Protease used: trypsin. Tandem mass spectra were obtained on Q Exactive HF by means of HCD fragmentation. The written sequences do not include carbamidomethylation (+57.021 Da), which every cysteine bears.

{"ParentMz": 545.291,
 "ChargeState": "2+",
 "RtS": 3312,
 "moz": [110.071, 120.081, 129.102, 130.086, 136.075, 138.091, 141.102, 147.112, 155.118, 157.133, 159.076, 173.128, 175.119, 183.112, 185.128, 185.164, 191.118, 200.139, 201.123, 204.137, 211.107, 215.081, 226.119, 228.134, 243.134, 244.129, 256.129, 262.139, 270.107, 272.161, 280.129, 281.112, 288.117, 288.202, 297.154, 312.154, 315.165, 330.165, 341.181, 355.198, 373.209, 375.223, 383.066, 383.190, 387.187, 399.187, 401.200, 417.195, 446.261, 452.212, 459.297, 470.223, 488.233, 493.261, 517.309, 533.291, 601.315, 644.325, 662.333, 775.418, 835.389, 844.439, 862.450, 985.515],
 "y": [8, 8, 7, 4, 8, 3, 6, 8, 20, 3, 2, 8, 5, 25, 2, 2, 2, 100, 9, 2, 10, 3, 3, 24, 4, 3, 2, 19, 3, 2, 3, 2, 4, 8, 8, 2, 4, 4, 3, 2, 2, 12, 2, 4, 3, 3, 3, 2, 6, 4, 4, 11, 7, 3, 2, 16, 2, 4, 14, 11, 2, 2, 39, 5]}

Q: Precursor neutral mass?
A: Applying (m/z − 1.00728) × 2 yields 1088.567 Da.

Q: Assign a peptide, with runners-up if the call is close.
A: {"NLSLESAIDK": "99%"}

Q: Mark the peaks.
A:
129.102 y(1)-H2O
130.086 y(1)-NH3
147.112 y(1)
157.133 internal AI-CO
159.076 internal SA
173.128 internal LS-CO
183.112 internal LS-H2O
185.128 internal AI
200.139 a(2)
201.123 internal LS
211.107 b(2)-NH3
228.134 b(2)
243.134 internal LE
244.129 y(2)-H2O
262.139 y(2)
270.107 internal ESA-H2O
272.161 internal SAI
288.117 internal ESA
297.154 b(3)-H2O
312.154 internal SLE-H2O
315.165 b(3)
330.165 internal SLE
375.223 y(3)
387.187 internal SAID
401.200 internal LESA
417.195 internal SLES
446.261 y(4)
533.291 y(5)
644.325 b(6)
662.333 y(6)
775.418 y(7)
844.439 y(8)-H2O
862.450 y(8)

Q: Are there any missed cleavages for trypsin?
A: Missed cleavages: none.

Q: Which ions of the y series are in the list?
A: y1, y2, y3, y4, y5, y6, y7 and y8.

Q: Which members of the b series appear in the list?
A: b2, b3 and b6.